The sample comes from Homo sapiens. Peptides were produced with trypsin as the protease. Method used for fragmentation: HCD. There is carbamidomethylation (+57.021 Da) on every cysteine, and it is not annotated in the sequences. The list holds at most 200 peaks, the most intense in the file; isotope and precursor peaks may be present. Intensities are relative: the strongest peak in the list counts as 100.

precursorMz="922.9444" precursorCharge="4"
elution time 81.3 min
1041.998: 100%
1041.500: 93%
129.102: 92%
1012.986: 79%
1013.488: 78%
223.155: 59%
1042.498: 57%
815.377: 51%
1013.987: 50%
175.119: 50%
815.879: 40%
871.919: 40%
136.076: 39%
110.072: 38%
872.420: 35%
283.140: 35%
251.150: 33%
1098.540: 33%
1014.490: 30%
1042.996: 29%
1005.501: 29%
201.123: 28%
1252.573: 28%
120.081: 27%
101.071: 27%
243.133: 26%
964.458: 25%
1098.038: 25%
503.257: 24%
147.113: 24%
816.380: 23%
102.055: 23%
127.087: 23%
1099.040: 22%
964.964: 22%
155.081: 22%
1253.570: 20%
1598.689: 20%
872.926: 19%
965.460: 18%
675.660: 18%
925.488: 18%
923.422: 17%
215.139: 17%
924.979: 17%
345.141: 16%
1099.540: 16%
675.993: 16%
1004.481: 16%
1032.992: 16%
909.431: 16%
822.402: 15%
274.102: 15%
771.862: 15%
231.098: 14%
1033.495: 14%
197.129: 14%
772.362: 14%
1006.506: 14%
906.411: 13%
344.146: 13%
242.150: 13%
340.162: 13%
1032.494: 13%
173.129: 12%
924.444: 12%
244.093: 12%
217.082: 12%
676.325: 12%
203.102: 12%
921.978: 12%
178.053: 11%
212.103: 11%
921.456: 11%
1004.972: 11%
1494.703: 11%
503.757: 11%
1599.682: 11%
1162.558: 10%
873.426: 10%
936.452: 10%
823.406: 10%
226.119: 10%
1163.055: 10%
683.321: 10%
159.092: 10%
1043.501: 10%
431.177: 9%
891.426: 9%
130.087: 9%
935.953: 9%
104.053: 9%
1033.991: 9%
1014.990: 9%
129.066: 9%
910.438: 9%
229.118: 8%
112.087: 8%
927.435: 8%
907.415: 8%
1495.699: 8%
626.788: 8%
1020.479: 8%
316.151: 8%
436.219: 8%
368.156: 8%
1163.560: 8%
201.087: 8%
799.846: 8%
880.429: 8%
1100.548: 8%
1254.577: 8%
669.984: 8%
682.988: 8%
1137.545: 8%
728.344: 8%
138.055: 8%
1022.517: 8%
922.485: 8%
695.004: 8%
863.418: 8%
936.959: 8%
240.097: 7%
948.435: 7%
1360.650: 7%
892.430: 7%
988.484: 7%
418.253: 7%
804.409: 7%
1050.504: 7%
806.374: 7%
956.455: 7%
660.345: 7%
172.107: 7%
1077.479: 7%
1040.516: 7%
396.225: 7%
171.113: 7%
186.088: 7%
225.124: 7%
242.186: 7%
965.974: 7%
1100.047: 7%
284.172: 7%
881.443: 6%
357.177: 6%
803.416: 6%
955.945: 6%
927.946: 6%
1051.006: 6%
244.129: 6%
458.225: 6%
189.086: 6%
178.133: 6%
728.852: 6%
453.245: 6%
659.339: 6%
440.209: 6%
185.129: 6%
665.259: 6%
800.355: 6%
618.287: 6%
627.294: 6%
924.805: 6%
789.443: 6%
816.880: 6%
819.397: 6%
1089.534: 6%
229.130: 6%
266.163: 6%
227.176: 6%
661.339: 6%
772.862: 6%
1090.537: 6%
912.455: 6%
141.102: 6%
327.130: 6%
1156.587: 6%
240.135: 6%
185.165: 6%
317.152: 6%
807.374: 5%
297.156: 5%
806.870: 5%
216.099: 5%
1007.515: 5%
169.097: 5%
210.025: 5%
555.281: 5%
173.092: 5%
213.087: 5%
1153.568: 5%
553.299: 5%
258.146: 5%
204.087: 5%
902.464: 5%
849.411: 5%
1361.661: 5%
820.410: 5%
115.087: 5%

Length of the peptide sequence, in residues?
The peptide has 33 residues.

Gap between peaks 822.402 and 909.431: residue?
The separation is 87.029, consistent with serine (S) at residue mass 87.032.

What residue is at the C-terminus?
Arginine, written R.

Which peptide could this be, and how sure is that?
KISENSYSLDDLEIGPGQLSSSTFDSEKNESRR (99%)

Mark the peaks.
| m/z | ion |
|---|---|
| 101.071 | imm(Q) |
| 102.055 | imm(E) |
| 112.087 | imm(R-NH3) |
| 120.081 | imm(F) |
| 127.087 | internal-GP-CO |
| 136.076 | imm(Y) |
| 155.081 | internal-GP |
| 171.113 | internal-IG |
| 173.129 | internal-IS-CO |
| 175.119 | y1 |
| 186.088 | internal-GQ |
| 189.086 | internal-ST |
| 201.123 | internal-IS |
| 212.103 | internal-GPG |
| 215.139 | internal-LE-CO |
| 216.099 | internal-EN-CO |
| 217.082 | internal-SE |
| 225.124 | internal-LE-H2O |
| 229.118 | internal-LD |
| 240.135 | internal-EK-H2O |
| 242.150 | internal-QL |
| 242.186 | b2 |
| 243.133 | internal-LE |
| 244.093 | internal-EN |
| 258.146 | internal-EK |
| 283.140 | internal-PGQ |
| 316.151 | internal-SLD |
| 340.162 | internal-GPGQ |
| 344.146 | internal-LDD |
| 396.225 | internal-PGQL |
| 418.253 | y3 |
| 431.177 | internal-SLDD |
| 503.257 | y8 2+ |
| 503.757 | y8 2+ isotope |
| 555.281 | b5-NH3 |
| 626.788 | b11 2+ |
| 627.294 | b11 2+ isotope |
| 659.339 | b6 |
| 661.339 | y5 |
| 675.660 | y18 3+ |
| 675.993 | y18 3+ isotope |
| 676.325 | y18 3+ 2nd isotope |
| 728.344 | y12 2+ |
| 728.852 | y12 2+ isotope |
| 771.862 | y13 2+ |
| 772.362 | y13 2+ isotope |
| 772.862 | y13 2+ 2nd isotope |
| 806.374 | y14-H2O 2+ |
| 806.870 | y14-H2O 2+ isotope |
| 807.374 | y14-H2O 2+ 2nd isotope |
| 815.377 | y14 2+ |
| 815.879 | y14 2+ isotope |
| 816.380 | y14 2+ 2nd isotope |
| 816.880 | y14 2+ 3rd isotope |
| 822.402 | b7 |
| 823.406 | b7 isotope |
| 871.919 | y15 2+ |
| 872.420 | y15 2+ isotope |
| 872.926 | y15 2+ 2nd isotope |
| 873.426 | y15 2+ 3rd isotope |
| 881.443 | a8 |
| 891.426 | b8-H2O |
| 892.430 | b8-H2O isotope |
| 909.431 | b8 |
| 910.438 | b8 isotope |
| 935.953 | y16 2+ |
| 936.452 | y16 2+ isotope |
| 936.959 | y16 2+ 2nd isotope |
| 955.945 | y17-NH3 2+ |
| 956.455 | y17-NH3 2+ isotope |
| 964.458 | y17 2+ |
| 964.964 | y17 2+ isotope |
| 965.460 | y17 2+ 2nd isotope |
| 988.484 | y8-NH3 |
| 1004.481 | y18-NH3 2+ |
| 1005.501 | y8 |
| 1006.506 | y8 isotope |
| 1007.515 | y8 2nd isotope |
| 1012.986 | y18 2+ |
| 1013.488 | y18 2+ isotope |
| 1013.987 | y18 2+ 2nd isotope |
| 1014.490 | y18 2+ 3rd isotope |
| 1022.517 | b9 |
| 1032.494 | y19-H2O 2+ |
| 1032.992 | y19-H2O 2+ isotope |
| 1033.495 | y19-H2O 2+ 2nd isotope |
| 1033.991 | y19-H2O 2+ 3rd isotope |
| 1041.500 | y19 2+ |
| 1041.998 | y19 2+ isotope |
| 1042.498 | y19 2+ 2nd isotope |
| 1042.996 | y19 2+ 3rd isotope |
| 1089.534 | y20-NH3 2+ |
| 1098.038 | y20 2+ |
| 1098.540 | y20 2+ isotope |
| 1099.040 | y20 2+ 2nd isotope |
| 1099.540 | y20 2+ 3rd isotope |
| 1137.545 | b10 |
| 1162.558 | y21 2+ |
| 1163.055 | y21 2+ isotope |
| 1163.560 | y21 2+ 2nd isotope |
| 1252.573 | b11 |
| 1253.570 | b11 isotope |
| 1254.577 | b11 2nd isotope |
| 1494.703 | b13 |
| 1495.699 | b13 isotope |

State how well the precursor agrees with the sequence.
A theoretical m/z of 922.9448 puts the error at -0.4 ppm.

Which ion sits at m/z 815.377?
m/z 815.377 is y14 2+: the last 14 residues (SSSTFDSEKNESRR), charge 2+.